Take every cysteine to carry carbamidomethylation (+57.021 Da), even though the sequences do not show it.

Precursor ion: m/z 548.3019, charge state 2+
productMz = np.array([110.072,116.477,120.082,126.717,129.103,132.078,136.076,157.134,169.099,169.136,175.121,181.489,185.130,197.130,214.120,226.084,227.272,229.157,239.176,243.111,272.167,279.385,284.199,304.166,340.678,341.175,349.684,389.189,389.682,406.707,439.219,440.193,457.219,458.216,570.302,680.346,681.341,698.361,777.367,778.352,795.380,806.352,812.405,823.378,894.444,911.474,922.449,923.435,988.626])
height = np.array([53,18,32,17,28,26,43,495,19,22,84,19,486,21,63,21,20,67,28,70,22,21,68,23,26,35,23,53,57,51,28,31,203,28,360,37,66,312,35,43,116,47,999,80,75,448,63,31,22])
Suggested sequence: ALVNQLH(ox)ER
Match confidence: good
Precursor error: +5.5 ppm | Bond coverage: 7 of 8 | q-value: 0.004 | Protein: Methylcrotonoyl-CoA carboxylase beta chain, mitochondrial (MCCC2, Q9HCC0) | Organism: Homo sapiens | Neutral mass: 1094.589 Da
Peak labels: y6 (812.405); a2 (157.134); b2 (185.130); y7 (911.474); y4 (570.302); y5 (698.361); y3 (457.219); y6-NH3 (795.380); y1 (175.121); y7-NH3 (894.444); int NQ (243.111); b3 (284.199); y5-NH3 (681.341); int VN (214.120); imm H (110.072); y6^2+ (406.707); y5-H2O (680.346); y5-NH3^2+ (341.175); y3-NH3 (440.193); y5-H2O^2+ (340.678); y2 (304.166); y5^2+ (349.684)

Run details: Species of origin: Homo sapiens. Conditions of this sample: material: RNA pull-down eluate; treatment: bait: biotinylated antisense HILPS RNA (control). Enzyme: trypsin. Acquisition details: instrument Q Exactive, fragmentation HCD.